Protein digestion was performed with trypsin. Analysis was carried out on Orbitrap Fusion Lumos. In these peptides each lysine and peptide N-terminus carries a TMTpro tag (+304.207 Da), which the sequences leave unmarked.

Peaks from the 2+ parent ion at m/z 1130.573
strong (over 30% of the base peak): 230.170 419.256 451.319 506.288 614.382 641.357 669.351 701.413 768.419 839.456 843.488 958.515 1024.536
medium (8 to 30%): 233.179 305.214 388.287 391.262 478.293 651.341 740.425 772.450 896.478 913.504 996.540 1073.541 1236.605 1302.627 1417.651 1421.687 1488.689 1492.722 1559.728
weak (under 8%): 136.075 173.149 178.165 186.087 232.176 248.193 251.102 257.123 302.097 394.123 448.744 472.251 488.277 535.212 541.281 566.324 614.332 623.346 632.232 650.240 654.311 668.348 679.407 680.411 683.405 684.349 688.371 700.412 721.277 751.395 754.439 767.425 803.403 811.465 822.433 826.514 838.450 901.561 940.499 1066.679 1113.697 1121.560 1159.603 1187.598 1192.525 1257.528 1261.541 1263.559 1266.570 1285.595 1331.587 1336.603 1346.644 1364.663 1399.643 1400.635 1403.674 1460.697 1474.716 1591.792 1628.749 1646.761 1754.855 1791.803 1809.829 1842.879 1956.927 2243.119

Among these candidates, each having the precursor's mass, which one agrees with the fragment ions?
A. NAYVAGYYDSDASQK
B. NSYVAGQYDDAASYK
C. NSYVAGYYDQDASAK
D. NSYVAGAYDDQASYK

Pick B, NSYVAGQYDDAASYK. b and y ions matched to peaks: 3 for A, 27 for B, 13 for C and 19 for D.

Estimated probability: 99%
Marked peaks: 136.075 = immonium Y; 186.087 = int. GQ; 251.102 = int. SY; 257.123 = int. AGQ; 302.097 = int. DDA; 305.214 = intact tag; 391.262 = a1; 394.123 = int. YDD; 419.256 = b1; 451.319 = y1; 478.293 = a2; 488.277 = b2-H2O; 506.288 = b2; 614.382 = y2; 641.357 = a3; 651.341 = b3-H2O; 669.351 = b3; 683.405 = y3-H2O; 701.413 = y3; 740.425 = a4; 751.395 = b4-NH3; 754.439 = y4-H2O; 768.419 = b4; 772.450 = y4; 811.465 = a5; 822.433 = b5-NH3; 839.456 = b5; 843.488 = y5; 896.478 = b6; 940.499 = y6-H2O; 958.515 = y6; 996.540 = a7; 1024.536 = b7; 1073.541 = y7; 1121.560 = prec-H2O²⁺; 1159.603 = a8; 1187.598 = b8; 1236.605 = y8; 1285.595 = b9-NH3; 1302.627 = b9; 1346.644 = y9-H2O; 1364.663 = y9; 1399.643 = b10-H2O; 1400.635 = b10-NH3; 1403.674 = y10-H2O; 1417.651 = b10; 1421.687 = y10; 1460.697 = a11; 1474.716 = y11-H2O; 1488.689 = b11; 1492.722 = y11; 1559.728 = b12; 1591.792 = y12; 1628.749 = b13-H2O; 1646.761 = b13; 1754.855 = y13; 1791.803 = b14-H2O; 1809.829 = b14